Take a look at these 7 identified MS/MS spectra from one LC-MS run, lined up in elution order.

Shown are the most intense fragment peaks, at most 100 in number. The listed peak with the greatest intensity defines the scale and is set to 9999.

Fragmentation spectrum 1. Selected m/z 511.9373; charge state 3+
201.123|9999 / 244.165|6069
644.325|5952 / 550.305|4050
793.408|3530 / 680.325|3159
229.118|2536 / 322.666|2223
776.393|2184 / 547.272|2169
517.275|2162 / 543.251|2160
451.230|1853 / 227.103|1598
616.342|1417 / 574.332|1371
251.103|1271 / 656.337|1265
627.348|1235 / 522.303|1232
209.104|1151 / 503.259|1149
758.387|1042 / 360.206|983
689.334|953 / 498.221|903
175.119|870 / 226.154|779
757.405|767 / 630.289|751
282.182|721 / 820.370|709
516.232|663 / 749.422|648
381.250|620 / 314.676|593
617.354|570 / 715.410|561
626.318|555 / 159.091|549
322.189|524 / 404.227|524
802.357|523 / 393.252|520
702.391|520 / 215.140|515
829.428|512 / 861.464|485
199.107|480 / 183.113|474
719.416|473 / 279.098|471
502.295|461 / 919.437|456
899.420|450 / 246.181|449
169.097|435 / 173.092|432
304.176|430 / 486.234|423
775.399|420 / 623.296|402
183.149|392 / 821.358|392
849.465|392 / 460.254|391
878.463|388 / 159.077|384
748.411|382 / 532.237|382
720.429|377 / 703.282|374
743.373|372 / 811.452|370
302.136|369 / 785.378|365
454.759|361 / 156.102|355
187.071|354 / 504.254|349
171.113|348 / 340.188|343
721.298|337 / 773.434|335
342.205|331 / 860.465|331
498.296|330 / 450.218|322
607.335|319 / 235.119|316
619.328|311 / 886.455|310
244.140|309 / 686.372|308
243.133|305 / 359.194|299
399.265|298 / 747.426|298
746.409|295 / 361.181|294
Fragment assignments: {"y4": 450.218, "y5": 547.272, "y6": 644.325, "y6++": 322.666, "y7": 757.405, "y8": 886.455, "b2": 209.104, "b3": 322.189, "b4": 451.230, "b5": 550.305, "b7": 776.393, "y3-H2O++": 173.092, "y6-H2O": 626.318, "b3-H2O": 304.176, "b7-H2O": 758.387, "a5": 522.303, "int PEL": 340.188, "int LEV": 342.205, "int PPSTD": 498.221}
ID: HALEVPELPPSTDK picked at isotope +1
Certainty: fairly high
Mods: none; Calculated mass: 1531.7882 Da

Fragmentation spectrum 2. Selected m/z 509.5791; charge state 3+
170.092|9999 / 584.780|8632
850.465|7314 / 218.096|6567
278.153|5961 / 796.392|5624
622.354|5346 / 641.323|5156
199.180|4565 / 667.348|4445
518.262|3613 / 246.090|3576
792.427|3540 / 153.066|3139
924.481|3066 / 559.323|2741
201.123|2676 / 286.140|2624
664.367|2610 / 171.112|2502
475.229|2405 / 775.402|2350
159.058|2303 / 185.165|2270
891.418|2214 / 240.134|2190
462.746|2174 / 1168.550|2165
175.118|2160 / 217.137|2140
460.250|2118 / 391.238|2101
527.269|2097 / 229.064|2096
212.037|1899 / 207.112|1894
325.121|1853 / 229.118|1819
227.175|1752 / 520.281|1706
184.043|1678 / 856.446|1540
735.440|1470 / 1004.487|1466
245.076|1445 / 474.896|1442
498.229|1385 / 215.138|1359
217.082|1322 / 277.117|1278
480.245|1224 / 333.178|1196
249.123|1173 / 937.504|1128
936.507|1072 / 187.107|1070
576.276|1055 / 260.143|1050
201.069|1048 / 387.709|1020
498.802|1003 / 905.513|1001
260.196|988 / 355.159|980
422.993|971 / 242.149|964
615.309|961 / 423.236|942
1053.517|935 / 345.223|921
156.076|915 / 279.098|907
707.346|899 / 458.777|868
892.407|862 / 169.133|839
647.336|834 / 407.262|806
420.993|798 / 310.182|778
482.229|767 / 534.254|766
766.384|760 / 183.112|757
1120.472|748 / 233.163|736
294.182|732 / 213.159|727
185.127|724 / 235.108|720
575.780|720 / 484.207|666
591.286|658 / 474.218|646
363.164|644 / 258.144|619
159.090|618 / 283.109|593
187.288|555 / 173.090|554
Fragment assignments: {"y2": 278.153, "y3": 391.238, "y4": 520.281, "y5": 667.348, "y6": 796.392, "y7": 924.481, "y7++": 462.746, "y8": 1053.517, "y8++": 527.269, "y9": 1168.550, "y9++": 584.780, "y10++": 641.323, "b2": 246.090, "y2-H2O": 260.143, "y8-H2O++": 518.262, "y9-H2O++": 575.780, "y9-NH3++": 576.276, "b2-NH3": 229.064, "a2": 218.096, "int EKEF": 534.254}
ID: NMIDEKEFEIMK
Certainty: high
Mods: none; Calculated mass: 1525.7157 Da; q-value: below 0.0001
Further peaks fit a co-eluting peptide: LLQAIFGEK, 2+, precursor 509.80. Ions: b2 227.175, y3 333.178, y4 480.245, y6 664.367, y7 792.427, y8 905.513

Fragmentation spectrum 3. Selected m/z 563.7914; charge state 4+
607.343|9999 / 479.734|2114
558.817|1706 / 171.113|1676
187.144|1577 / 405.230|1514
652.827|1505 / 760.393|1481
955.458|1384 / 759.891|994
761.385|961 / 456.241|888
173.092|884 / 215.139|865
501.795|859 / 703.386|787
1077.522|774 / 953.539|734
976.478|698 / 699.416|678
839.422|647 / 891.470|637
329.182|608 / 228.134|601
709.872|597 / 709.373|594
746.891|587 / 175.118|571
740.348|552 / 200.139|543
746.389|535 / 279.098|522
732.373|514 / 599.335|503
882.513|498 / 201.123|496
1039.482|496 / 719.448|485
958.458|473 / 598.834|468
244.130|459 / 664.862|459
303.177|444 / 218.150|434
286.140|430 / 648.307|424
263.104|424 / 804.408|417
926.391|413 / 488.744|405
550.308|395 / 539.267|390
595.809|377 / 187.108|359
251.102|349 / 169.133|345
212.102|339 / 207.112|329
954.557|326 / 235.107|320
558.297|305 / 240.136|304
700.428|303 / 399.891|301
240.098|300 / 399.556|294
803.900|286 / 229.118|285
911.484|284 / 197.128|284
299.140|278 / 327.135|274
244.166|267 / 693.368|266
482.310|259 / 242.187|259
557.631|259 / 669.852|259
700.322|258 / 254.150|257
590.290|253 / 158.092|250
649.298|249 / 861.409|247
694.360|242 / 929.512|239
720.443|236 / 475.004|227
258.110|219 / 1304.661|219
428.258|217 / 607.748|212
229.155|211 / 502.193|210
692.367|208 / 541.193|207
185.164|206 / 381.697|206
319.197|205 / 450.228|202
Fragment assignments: {"y1": 175.118, "y3": 303.177, "y7": 699.416, "y8++": 428.258, "y9++": 501.795, "y10++": 558.817, "y11++": 607.343, "y11+++": 405.230, "y12++": 664.862, "y13++": 746.389, "y14++": 803.900, "b2": 242.187, "b6": 761.385, "b8": 1039.482, "y1-NH3": 158.092, "y10-NH3++": 550.308, "y11-NH3++": 598.834, "int SLAG": 329.182, "int FDYD": 541.193, "y11-NH3++ 13C": 599.335, "y13++ 13C": 746.891, "y14++ 13C": 804.408}
ID: IKEQFDYDPNFRPVSLAGR
Certainty: high
Mods: none; Calculated mass: 2251.1386 Da; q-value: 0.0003
Further peaks fit a co-eluting peptide: GITINITHVEYETAK, 3+, precursor 563.63. Ions: b2 171.113, y2 218.150, y3 319.197, y6 740.348, y8 976.478, y9 1077.522

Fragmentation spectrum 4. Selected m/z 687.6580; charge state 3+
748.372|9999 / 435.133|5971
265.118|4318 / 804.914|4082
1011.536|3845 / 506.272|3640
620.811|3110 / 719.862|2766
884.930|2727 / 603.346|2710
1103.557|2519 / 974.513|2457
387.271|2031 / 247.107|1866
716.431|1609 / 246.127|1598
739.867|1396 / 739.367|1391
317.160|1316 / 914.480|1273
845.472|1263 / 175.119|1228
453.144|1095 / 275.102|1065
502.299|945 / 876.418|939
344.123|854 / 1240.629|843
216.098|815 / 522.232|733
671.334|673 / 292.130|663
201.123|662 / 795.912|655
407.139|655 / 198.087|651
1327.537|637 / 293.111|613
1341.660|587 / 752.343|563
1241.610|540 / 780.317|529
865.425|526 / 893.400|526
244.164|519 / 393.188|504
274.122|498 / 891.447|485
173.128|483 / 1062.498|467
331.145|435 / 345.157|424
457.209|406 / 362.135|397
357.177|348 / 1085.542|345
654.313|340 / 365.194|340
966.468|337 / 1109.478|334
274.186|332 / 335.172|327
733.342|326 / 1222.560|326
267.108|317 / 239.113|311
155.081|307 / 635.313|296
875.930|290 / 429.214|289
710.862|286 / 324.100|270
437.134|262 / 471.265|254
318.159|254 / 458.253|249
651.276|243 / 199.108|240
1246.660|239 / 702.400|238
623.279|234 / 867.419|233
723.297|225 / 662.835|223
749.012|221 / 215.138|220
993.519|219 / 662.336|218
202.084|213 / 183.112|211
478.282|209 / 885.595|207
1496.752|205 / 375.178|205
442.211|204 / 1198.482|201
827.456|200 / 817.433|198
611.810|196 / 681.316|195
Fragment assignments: {"y1": 175.119, "y2": 274.186, "y3": 387.271, "y4": 502.299, "y5": 603.346, "y6": 716.431, "y7": 845.472, "y8": 974.513, "y9": 1103.557, "y10++": 620.811, "y11": 1341.660, "y11++": 671.334, "y12++": 719.862, "y13++": 748.372, "y14++": 804.914, "y15++": 884.930, "y16++": 966.468, "b2": 293.111, "b3": 453.144, "y7-H2O": 827.456, "y9-H2O": 1085.542, "y10-H2O++": 611.810, "y11-H2O++": 662.336, "y12-H2O++": 710.862, "y13-H2O++": 739.367, "y14-H2O++": 795.912, "y15-H2O++": 875.930, "y15-NH3++": 876.418, "b2-H2O": 275.102, "b3-H2O": 435.133, "b10-H2O": 1198.482, "a2": 265.118, "int GP": 155.081, "int PT": 199.108, "int IT": 215.138, "int TH": 239.113, "int C[Carbamidomethyl]L-CO": 246.127, "int HE": 267.108, "int C[Carbamidomethyl]L": 274.122, "int YC[Carbamidomethyl]": 324.100, "int C[Carbamidomethyl]LG": 331.145, "int GPTH": 393.188, "int PTHEEE": 723.297, "y11-H2O++ 13C": 662.835, "y13-H2O++ 13C": 739.867}
ID: EYC[Carbamidomethyl]LGPTHEEEITDLVR
Certainty: high
Mods: carbamidomethylation on C3; Calculated mass: 2059.9521 Da; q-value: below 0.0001

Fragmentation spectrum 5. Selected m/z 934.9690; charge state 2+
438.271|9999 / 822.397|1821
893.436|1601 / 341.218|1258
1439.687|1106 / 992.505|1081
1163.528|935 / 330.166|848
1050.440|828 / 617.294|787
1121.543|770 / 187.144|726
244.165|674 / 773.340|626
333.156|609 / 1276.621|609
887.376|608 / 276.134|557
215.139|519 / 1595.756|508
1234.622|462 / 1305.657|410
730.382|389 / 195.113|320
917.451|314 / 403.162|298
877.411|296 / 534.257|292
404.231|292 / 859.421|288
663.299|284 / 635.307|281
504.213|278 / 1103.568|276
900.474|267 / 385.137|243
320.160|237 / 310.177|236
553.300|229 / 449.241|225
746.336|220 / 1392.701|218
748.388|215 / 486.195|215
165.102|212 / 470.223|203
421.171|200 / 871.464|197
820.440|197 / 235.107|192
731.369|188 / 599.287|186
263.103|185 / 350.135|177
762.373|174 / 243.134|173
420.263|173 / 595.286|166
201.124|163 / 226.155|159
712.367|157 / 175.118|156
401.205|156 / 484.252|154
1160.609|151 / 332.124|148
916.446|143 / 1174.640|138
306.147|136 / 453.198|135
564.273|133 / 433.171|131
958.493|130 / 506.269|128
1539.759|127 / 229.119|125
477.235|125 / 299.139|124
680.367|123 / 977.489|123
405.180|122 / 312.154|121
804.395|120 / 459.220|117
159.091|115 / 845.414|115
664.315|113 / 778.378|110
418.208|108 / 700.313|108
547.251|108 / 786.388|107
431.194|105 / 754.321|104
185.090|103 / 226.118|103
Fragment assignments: {"y2": 244.165, "y3": 341.218, "y4": 438.271, "y5": 553.300, "y8": 822.397, "y9": 893.436, "y10": 992.505, "y11": 1121.543, "y12": 1234.622, "y14": 1392.701, "y15": 1539.759, "b2": 215.139, "b3": 330.166, "b4": 477.235, "b6": 635.307, "b7": 748.388, "y2-H2O": 226.155, "y4-H2O": 420.263, "y8-H2O": 804.395, "b3-H2O": 312.154, "b4-H2O": 459.220, "b6-H2O": 617.294, "b7-H2O": 730.382, "b8-H2O": 859.421, "b9-H2O": 958.493, "a2": 187.144, "a4": 449.241, "int PP": 195.113, "int ID-CO": 201.124, "int APG": 226.118, "int ID": 229.119, "int FS": 235.107, "int LE": 243.134, "int DF": 263.103, "int FSA": 306.147, "int DFS-H2O": 332.124, "int DFS": 350.135, "int PGDD": 385.137, "int SALE": 401.205, "int DFSA": 421.171}
ID: TIDFSALEVAPGDDPPPK
Certainty: high
Mods: none; Calculated mass: 1867.9204 Da; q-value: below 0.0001
Further peaks fit a co-eluting peptide: FQGVYILYNPEENER, 2+, precursor 935.95. Ions: y1 175.118, b2 276.134, b3 333.156, y3 418.208, y4 547.251, b5 595.286, y6 773.340, y9 1163.528, y10 1276.621, y11 1439.687

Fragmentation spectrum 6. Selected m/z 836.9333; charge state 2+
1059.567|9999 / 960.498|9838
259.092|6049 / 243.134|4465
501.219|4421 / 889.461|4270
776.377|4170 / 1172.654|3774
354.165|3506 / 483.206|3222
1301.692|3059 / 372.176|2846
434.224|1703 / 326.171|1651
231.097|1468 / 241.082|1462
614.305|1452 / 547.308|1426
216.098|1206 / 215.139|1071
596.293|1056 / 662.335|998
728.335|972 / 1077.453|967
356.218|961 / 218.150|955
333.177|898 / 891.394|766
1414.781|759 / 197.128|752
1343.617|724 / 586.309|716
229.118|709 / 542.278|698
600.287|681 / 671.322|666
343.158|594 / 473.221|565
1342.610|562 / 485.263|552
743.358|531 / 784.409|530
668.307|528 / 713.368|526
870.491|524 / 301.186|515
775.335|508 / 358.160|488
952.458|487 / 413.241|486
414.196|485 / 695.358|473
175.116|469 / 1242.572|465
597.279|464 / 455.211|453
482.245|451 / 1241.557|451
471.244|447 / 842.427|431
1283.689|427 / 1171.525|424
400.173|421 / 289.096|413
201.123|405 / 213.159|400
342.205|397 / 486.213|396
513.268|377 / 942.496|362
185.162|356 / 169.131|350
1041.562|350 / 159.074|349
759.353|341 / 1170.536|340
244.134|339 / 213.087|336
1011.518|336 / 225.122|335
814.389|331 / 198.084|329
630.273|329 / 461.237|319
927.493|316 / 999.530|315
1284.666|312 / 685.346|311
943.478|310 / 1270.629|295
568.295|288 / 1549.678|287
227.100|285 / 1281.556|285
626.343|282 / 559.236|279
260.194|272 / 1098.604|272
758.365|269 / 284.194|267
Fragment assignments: {"y2": 218.150, "y3": 333.177, "y4": 434.224, "y5": 547.308, "y6": 662.335, "y7": 776.377, "y8": 889.461, "y9": 960.498, "y10": 1059.567, "y11": 1172.654, "y12": 1301.692, "y13": 1414.781, "b2": 259.092, "b3": 372.176, "b4": 501.219, "b5": 614.305, "b6": 713.368, "b7": 784.409, "y2-NH3": 201.123, "y7-H2O": 758.365, "y7-NH3": 759.353, "y9-H2O": 942.496, "y9-NH3": 943.478, "y10-H2O": 1041.562, "y12-H2O": 1283.689, "y12-NH3": 1284.666, "b2-H2O": 241.082, "b3-H2O": 354.165, "b4-H2O": 483.206, "b5-H2O": 596.293, "b6-H2O": 695.358, "a2": 231.097, "a4": 473.221, "a5": 586.309, "int LT-H2O": 197.128, "int IV": 213.159, "int LT": 215.139, "int EI-H2O": 225.122, "int DL": 229.118, "int EI": 243.134, "int IEI": 356.218, "int EIVA": 413.241, "int AIND": 414.196, "int EIEI": 485.263}
ID: EEIEIVAINDLTDAK
Certainty: high
Mods: none; Calculated mass: 1671.8567 Da; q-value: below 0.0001

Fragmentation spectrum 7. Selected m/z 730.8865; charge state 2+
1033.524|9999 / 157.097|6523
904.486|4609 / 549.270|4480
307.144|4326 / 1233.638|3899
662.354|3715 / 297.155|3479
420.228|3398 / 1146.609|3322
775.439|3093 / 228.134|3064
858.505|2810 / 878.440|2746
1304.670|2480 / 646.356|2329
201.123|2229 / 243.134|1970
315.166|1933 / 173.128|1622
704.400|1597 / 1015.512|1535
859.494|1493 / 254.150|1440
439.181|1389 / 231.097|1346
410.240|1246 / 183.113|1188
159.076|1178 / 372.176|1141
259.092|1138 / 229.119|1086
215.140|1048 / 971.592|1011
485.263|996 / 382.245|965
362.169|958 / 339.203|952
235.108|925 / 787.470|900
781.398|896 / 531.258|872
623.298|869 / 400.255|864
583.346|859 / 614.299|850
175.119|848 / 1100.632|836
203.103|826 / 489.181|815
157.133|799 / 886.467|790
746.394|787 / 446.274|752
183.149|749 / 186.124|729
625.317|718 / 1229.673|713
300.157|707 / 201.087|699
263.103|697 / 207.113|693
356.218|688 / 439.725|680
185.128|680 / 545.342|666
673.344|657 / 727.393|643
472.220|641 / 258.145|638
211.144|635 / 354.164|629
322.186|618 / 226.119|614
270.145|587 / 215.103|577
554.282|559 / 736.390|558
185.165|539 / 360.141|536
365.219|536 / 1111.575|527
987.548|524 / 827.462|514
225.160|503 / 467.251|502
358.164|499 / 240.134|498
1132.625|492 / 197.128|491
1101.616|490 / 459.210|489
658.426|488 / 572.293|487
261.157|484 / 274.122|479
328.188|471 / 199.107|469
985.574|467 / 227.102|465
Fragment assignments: {"y2": 307.144, "y3": 420.228, "y4": 549.270, "y5": 662.354, "y6": 775.439, "y7": 904.486, "y8": 1033.524, "y9": 1146.609, "y10": 1233.638, "y11": 1304.670, "b2": 157.097, "b3": 228.134, "b4": 315.166, "y4-H2O": 531.258, "y7-H2O": 886.467, "y8-H2O": 1015.512, "b4-H2O": 297.155, "b5-H2O": 410.240, "int AS": 159.076, "int SI-CO": 173.128, "int SI-H2O": 183.113, "int SI": 201.123, "int IE-CO": 215.140, "int EE-CO": 231.097, "int VAS-H2O": 240.134, "int IE": 243.134, "int VAS": 258.145, "int EE": 259.092, "int LC[Carbamidomethyl]": 274.122, "int IEE-H2O": 354.164, "int ELL": 356.218, "int IEE": 372.176, "int SIEE": 459.210, "int IEEL": 485.263}
ID: GVASIEELLELC[Carbamidomethyl]K
Certainty: high
Mods: carbamidomethylation on C12; Calculated mass: 1459.7592 Da; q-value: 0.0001
Further peaks fit a co-eluting peptide: FDVIIIDPPSFAK, 2+, precursor 731.41. Ions: b2 263.103, b3 362.169, y3 365.219, y6 646.356, y9 987.548, y10 1100.632

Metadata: The biological source of the sample is Aquifex aeolicus. Recorded for this sample: strain: VF5; material: cells; medium: SME mineral medium with thiosulfate under H2/CO2; time: late exponential phase; extract: total protein extract (5% SDS), S-Trap digestion. Digestion was done with trypsin. Fragmentation was carried out by HCD, with Q Exactive as the instrument.